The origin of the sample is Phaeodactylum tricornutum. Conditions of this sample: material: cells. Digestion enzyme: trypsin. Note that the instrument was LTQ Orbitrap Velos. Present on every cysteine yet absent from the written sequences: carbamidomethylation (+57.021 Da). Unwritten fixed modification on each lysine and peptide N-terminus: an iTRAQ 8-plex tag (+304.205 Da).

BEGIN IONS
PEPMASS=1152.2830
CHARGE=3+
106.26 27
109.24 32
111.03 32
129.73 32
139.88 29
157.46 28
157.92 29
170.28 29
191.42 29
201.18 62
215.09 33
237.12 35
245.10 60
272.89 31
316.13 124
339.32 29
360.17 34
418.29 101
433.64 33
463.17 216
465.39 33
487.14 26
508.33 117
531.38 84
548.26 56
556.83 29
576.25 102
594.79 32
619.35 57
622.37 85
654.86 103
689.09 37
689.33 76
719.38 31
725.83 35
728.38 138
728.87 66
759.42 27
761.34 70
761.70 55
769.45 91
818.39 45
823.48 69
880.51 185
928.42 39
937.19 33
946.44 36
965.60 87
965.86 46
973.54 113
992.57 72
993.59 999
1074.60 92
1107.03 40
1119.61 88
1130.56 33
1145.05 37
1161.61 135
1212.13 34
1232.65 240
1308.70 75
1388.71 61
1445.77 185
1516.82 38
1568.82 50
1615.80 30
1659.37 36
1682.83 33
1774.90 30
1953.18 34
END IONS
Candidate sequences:
* LLYEGIPM(ox)AM(ox)IIEQAGGVASTGFFNGK (almost certain)
Formula: C142[13C]14H248N36[15N]2O45S2
Monoisotopic mass: 3453.8138 Da
Matched intensity: 61%
Cleavages seen: 17 of 26
Taxon: Phaeodactylum tricornutum
Observed mass: 3453.827 Da
What each peak is: 508.33 (y2), 622.37 (y3), 769.45 (y4), 973.54 (y6), 1074.60 (y7), 1161.61 (y8), 1232.65 (y9), 1388.71 (y11), 1445.77 (y12), 1516.82 (y13), 418.29 (b1), 531.38 (b2), 823.48 (b4), 880.51 (b5), 993.59 (b6), 1308.70 (b9), 1568.82 (b11), 965.60 (a6), 245.10 (int. PM(ox)), 316.13 (int. PM(ox)A), 463.17 (int. PM(ox)AM(ox)), 689.33 (int. PM(ox)AM(ox)II)